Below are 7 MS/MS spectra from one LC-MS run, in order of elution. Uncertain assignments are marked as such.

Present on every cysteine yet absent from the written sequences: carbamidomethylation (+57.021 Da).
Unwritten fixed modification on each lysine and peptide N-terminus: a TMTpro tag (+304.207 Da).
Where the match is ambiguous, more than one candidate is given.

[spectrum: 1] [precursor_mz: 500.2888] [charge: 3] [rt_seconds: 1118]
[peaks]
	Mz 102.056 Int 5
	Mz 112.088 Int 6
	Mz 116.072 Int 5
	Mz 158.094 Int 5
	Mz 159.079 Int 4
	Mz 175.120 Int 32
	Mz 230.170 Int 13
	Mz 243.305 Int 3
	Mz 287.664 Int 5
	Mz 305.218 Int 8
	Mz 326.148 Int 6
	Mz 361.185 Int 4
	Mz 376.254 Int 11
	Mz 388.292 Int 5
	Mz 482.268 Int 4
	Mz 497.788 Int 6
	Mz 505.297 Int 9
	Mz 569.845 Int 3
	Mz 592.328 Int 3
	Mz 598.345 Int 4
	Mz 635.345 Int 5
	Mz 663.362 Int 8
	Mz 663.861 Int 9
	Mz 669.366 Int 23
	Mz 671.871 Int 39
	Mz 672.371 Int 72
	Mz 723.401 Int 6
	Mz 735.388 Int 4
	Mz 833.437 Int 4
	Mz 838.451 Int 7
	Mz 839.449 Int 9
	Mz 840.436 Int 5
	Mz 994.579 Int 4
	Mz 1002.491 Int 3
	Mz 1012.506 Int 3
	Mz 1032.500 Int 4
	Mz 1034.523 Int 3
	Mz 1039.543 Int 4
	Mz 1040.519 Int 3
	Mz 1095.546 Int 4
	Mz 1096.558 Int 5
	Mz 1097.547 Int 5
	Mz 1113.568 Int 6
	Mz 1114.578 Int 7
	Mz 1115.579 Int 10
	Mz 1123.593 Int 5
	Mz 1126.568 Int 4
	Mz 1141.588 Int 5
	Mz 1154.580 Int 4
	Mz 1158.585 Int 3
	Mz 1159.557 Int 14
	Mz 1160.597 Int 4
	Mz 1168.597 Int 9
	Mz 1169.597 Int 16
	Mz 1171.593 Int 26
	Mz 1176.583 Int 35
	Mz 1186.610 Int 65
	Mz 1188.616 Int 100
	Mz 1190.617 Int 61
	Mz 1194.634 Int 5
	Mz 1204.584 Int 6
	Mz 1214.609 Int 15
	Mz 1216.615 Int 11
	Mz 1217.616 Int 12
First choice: AESGGKGER
Conf.: probable
Not ruled out: none in contention
Modified residues: only the fixed ones
Monoisotopic mass: 1497.8397 Da
Share of listed intensity explained: 13%
Backbone bonds with an ion: 6 of 8
Precursor neutral mass: 1497.845 Da
Stretches of unproven order: G4-K6
Fragment annotation:
y1: 175.120
y3: 361.185
y7: 994.579
y7²⁺: 497.788
b1: 376.254
b2: 505.297
b3: 592.328
b6²⁺: 569.845
b7²⁺: 598.345
y1-NH3: 158.094
E immonium: 102.056
R-NH3 immonium: 112.088
tag ion: 305.218

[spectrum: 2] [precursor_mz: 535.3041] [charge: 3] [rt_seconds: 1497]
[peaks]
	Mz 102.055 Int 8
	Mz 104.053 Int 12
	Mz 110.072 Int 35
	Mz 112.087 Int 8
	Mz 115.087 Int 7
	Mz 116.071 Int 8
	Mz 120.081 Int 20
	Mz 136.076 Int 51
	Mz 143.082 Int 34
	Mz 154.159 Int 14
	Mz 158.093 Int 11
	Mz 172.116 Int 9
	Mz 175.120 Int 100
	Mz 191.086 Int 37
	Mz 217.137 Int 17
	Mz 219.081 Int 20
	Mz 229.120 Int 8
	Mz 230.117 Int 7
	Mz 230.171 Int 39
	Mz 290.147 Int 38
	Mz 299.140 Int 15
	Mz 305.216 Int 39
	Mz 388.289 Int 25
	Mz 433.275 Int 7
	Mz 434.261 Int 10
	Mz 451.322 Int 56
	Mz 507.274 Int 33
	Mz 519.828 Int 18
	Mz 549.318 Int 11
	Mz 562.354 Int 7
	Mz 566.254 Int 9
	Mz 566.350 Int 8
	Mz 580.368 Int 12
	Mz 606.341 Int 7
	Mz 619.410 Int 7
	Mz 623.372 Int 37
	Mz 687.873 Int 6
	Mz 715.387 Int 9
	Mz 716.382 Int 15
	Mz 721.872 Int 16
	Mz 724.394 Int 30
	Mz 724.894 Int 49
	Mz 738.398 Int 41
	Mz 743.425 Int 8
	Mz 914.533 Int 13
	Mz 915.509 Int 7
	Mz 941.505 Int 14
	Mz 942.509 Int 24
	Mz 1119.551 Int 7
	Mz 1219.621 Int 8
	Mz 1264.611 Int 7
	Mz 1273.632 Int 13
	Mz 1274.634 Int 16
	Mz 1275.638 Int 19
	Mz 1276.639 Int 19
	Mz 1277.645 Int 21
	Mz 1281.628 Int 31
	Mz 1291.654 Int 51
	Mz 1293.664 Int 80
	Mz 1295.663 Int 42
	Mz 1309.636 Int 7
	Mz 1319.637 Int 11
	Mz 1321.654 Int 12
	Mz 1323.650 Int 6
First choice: SDVKFEDR
Conf.: confident
Not ruled out: none in contention
Modified residues: only the fixed ones
Monoisotopic mass: 1602.8863 Da
Share of listed intensity explained: 23%
Backbone bonds with an ion: 5 of 7
Precursor neutral mass: 1602.890 Da
Stretches of unproven order: S1-D2, F5-E6
Fragment annotation:
y1: 175.120
y2: 290.147
y4: 566.254
y6²⁺: 549.318
b2: 507.274
b3: 606.341
b4²⁺: 519.828
b7²⁺: 715.387
y1-NH3: 158.093
E immonium: 102.055
R-NH3 immonium: 112.087
F immonium: 120.081
tag ion: 305.216

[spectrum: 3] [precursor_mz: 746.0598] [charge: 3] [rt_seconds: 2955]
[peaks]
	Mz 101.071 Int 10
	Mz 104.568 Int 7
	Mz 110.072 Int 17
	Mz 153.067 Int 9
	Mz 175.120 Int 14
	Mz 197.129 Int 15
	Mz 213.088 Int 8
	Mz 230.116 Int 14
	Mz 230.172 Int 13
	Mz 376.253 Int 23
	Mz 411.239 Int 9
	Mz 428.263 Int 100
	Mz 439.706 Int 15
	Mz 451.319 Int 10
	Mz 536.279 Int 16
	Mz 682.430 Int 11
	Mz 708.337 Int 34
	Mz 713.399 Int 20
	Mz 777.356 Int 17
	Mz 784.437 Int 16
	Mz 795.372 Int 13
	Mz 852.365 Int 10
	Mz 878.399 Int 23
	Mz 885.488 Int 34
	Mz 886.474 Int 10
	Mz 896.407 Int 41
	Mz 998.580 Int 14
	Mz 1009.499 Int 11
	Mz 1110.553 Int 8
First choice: ACGDSTLTQITAGLDPVGR
Conf.: confident
Not ruled out: none in contention
Modified residues: only the fixed ones
Monoisotopic mass: 2235.1490 Da
Share of listed intensity explained: 81%
Backbone bonds with an ion: 13 of 18
Precursor neutral mass: 2235.158 Da
Stretches of unproven order: G3-D4, G13-D15, P16-G18
Fragment annotation:
y1: 175.120
y4: 428.263
y7: 713.399
y8: 784.437
y9: 885.488
y10: 998.580
b1: 376.253
b2: 536.279
b4: 708.337
b5: 795.372
b6: 896.407
b7: 1009.499
b8: 1110.553
y4-NH3: 411.239
b5-H2O: 777.356
b6-H2O: 878.399
int. PV: 197.129
int. DP: 213.088
int. TQ: 230.116
Q immonium: 101.071

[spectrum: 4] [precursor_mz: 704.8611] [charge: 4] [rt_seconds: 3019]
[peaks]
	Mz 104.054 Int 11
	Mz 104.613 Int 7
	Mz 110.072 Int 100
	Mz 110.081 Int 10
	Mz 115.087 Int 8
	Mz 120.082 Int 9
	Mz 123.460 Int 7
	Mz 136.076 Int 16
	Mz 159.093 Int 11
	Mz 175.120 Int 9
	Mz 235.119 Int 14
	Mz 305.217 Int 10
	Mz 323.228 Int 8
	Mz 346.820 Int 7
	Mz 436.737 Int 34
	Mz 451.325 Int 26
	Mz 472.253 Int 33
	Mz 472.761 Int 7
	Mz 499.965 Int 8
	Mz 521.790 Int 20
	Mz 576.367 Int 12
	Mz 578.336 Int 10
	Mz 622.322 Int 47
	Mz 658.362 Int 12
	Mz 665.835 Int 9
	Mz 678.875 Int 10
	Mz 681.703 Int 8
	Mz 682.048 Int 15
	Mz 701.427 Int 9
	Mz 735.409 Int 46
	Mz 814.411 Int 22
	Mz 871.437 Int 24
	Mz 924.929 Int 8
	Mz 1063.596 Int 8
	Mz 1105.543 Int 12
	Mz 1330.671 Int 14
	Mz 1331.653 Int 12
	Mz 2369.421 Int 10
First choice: AMDLHAVLAEMPQPHGPPMQWR
Conf.: confident
Not ruled out: none in contention
Modified residues: only the fixed ones
Monoisotopic mass: 2815.4045 Da
Share of listed intensity explained: 67%
Backbone bonds with an ion: 11 of 21
Precursor neutral mass: 2815.415 Da
Stretches of unproven order: A1-D3, A9-M11, P12-Q13, P14-H15, P17-W21
Fragment annotation:
y1: 175.120
y6: 814.411
y7: 871.437
y9: 1105.543
y11: 1330.671
y11²⁺: 665.835
b3: 622.322
b4: 735.409
b5²⁺: 436.737
b6²⁺: 472.253
b7²⁺: 521.790
b8²⁺: 578.336
int. PH: 235.119
M immonium: 104.054
H immonium: 110.072
W immonium: 159.093
tag ion: 305.217

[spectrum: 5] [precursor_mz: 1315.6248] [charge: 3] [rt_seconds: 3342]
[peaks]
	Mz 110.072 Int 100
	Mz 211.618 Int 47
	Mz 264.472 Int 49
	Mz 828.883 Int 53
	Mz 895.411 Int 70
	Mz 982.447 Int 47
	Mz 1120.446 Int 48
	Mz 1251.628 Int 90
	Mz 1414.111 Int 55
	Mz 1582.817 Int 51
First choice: SDGDTDSVSTMVVHDVEEISGTQPSYGGGTMVVQR
Conf.: possible
Not ruled out: none in contention
Precursor neutral mass: 3943.853 Da
Fragment annotation:
y12: 1251.628
b6: 895.411
b7: 982.447
H immonium: 110.072

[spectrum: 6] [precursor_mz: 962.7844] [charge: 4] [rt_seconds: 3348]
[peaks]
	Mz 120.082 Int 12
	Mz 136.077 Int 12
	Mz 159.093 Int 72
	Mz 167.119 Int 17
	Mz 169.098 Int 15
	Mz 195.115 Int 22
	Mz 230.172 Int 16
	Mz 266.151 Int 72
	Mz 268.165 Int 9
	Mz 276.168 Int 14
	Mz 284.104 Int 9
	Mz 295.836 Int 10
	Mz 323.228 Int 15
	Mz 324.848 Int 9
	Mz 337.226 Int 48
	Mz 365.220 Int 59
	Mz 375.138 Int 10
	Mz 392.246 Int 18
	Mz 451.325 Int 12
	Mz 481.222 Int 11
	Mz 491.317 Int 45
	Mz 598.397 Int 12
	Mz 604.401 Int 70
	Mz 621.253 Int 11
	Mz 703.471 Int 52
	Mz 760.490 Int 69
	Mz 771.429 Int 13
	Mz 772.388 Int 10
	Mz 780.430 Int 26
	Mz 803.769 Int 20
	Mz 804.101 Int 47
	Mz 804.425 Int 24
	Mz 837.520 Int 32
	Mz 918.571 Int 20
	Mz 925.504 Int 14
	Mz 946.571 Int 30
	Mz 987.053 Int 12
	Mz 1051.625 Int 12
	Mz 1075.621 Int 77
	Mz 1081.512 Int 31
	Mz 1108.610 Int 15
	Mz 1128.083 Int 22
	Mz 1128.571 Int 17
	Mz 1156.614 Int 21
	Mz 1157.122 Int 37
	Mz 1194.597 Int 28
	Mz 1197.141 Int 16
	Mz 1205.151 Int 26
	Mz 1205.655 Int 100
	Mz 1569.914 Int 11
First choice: SVIVGWEPPAVPPGWGTVSSYNVLVDKETR
Conf.: probable
Not ruled out: none in contention
Modified residues: only the fixed ones
Monoisotopic mass: 3847.0806 Da
Share of listed intensity explained: 63%
Backbone bonds with an ion: 12 of 29
Precursor neutral mass: 3847.108 Da
Stretches of unproven order: P8-V11, P13-L24, V25-D26, K27-E28, T29-R30
Fragment annotation:
y2: 276.168
y4: 837.520
y6: 1051.625
y18²⁺: 1156.614
y19²⁺: 1205.151
y19³⁺: 803.769
b1: 392.246
b2: 491.317
b3: 604.401
b4: 703.471
b5: 760.490
b6: 946.571
b7: 1075.621
a6: 918.571
int. PP-CO: 167.119
int. PA: 169.098
int. PP: 195.115
int. PPA: 266.151
int. PAV: 268.165
int. PPAV: 365.220
Y immonium: 136.077
W immonium: 159.093
y19³⁺+i: 804.101
y18²⁺+i: 1157.122

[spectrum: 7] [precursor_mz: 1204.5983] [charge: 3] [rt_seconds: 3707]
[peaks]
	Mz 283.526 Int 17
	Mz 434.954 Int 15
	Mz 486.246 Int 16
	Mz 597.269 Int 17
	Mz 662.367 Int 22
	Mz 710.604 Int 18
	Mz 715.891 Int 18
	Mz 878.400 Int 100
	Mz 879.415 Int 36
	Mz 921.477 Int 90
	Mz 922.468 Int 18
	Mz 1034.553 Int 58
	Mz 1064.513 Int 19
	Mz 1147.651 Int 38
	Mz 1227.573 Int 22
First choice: EDLMAGIIIAGWDPQEGGQVYSVPMGGMMVR
Conf.: possible
Not ruled out: none in contention
Precursor neutral mass: 3610.773 Da
Fragment annotation:
y8: 878.400
y10: 1064.513
y11: 1227.573
b3: 662.367
b6: 921.477
b7: 1034.553
b8: 1147.651
int. PQEGGQ: 597.269

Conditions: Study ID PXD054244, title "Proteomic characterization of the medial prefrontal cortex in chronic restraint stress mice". The analysed material came from Mus musculus. Sample details: material: medial prefrontal cortex. Digestion enzyme: trypsin. Data were collected on Orbitrap Fusion Lumos.